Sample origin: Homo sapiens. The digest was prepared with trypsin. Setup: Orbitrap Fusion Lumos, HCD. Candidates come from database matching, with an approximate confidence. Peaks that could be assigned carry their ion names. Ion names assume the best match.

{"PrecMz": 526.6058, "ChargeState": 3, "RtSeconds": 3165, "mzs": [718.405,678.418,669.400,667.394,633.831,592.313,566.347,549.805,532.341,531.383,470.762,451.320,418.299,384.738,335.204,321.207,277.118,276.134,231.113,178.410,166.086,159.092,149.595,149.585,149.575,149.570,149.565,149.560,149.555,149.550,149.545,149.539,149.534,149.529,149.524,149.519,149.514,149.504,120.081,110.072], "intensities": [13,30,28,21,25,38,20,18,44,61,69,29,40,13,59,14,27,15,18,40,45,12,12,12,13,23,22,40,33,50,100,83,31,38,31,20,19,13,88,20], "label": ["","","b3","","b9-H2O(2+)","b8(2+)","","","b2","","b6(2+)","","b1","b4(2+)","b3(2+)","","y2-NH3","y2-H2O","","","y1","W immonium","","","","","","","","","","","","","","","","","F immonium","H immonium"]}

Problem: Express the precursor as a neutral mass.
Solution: 1576.796 Da [(m/z − 1.00728) × 3].

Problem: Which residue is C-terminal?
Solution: F, phenylalanine.

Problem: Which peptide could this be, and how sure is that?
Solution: (+304.21)-LNHVGDWGTQF
Match confidence: confident

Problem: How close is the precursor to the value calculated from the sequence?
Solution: Error in ppm: -0.2 (calculated m/z 526.6059).

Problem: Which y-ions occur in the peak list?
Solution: y1.

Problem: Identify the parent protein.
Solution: Arginine--tRNA ligase, cytoplasmic (RARS1, P54136), residues 235 to 245.